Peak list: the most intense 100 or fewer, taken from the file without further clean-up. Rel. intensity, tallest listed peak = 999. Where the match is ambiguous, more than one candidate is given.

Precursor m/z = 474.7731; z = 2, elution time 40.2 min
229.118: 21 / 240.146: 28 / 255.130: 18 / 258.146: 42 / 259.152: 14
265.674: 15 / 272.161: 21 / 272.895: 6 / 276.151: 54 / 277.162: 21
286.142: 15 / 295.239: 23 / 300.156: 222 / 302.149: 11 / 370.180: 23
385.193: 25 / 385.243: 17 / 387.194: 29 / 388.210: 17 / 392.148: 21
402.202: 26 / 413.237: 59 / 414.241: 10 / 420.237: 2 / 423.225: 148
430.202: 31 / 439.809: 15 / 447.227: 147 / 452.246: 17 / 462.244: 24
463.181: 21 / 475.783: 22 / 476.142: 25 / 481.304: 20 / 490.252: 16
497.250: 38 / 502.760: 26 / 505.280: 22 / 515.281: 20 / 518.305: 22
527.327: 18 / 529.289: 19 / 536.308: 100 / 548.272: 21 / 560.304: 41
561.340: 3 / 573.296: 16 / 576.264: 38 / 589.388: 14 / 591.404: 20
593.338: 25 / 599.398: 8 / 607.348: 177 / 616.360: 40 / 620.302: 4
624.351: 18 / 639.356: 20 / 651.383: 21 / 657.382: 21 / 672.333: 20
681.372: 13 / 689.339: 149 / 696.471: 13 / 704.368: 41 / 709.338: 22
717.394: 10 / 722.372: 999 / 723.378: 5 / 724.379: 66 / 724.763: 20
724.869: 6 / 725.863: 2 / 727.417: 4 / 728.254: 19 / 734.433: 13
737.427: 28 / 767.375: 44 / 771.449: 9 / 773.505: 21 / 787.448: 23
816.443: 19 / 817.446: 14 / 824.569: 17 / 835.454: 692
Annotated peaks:
* 276.15 = y(2)+ +EK
* 423.23 = y(3)+ +F
* 536.31 = y(4)+ +L
* 607.35 = y(5)+ +A
* 722.37 = y(6)+ +D
* 835.45 = y(7)+ +L
* 413.24 = b(4)+
* 258.15 = y(2)-H2O+
* 518.31 = y(4)-H2O+
* 704.37 = y(6)-H2O+
* 385.24 = a(4)+
* 229.12 = int. LD
* 300.16 = int. LDA
* 447.23 = int. DALF
* 259.15 = y(2)-H2O+ iso1
* 414.24 = b(4)+ iso1
* 723.38 = y(6)+ iso1
Top hit: ILDALFEK (confidence 99%)
Mods: none
Formula: C45H73N9O13
Calculated mass: 947.5328 Da
Error: -1.2 ppm
Explained intensity: 65%
Bond coverage: 6 of 7

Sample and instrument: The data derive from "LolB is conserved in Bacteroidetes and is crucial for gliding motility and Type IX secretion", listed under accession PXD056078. Sample organism: Flavobacterium johnsoniae. Enzyme used for proteolysis: trypsin. The instrument used was timsTOF Pro.